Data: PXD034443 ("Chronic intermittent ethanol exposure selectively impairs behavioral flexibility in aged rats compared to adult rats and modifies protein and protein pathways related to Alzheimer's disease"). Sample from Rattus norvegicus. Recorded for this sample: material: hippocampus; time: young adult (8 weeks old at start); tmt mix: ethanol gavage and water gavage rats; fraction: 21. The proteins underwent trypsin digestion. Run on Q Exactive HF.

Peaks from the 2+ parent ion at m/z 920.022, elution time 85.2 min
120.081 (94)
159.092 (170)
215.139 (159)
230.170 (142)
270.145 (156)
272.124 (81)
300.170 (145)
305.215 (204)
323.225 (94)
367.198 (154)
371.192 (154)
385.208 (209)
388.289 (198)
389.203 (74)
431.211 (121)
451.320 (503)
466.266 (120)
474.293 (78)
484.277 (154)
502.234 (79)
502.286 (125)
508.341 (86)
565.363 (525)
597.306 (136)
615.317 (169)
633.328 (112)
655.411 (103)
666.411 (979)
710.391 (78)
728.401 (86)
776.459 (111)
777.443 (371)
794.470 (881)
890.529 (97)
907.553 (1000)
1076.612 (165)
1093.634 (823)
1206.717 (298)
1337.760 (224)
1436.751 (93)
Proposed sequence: LTSTVMLWLQTNK[TMTpro]
P(correct): 99%
Elemental formula: C77[13C]7H140N18[15N]2O23S | Calculated mass: 1838.0296 Da | Explained intensity: 81% | Bonds covered: 9 of 12 | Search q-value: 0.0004 | From protein: F-actin-capping protein subunit beta (Capzb, Q5XI32) | Taxon: Rattus norvegicus | Measured neutral mass: 1838.029 Da | Residues whose order the peaks leave open: L1-T2, S3-V5
Peak identities: {"451.320": "y(1)", "565.363": "y(2)", "666.411": "y(3)", "794.470": "y(4)", "907.553": "y(5)", "1093.634": "y(6)", "1206.717": "y(7)", "1337.760": "y(8)", "215.139": "b(2)", "502.286": "b(5)", "633.328": "b(6)", "776.459": "y(4)-H2O", "777.443": "y(4)-NH3", "890.529": "y(5)-NH3", "1076.612": "y(6)-NH3", "385.208": "b(4)-H2O", "484.277": "b(5)-H2O", "615.317": "b(6)-H2O", "728.401": "b(7)-H2O", "474.293": "a(5)", "300.170": "LW internal", "389.203": "TSTV internal", "431.211": "MLW internal", "159.092": "imm(W)", "305.215": "tag ion"}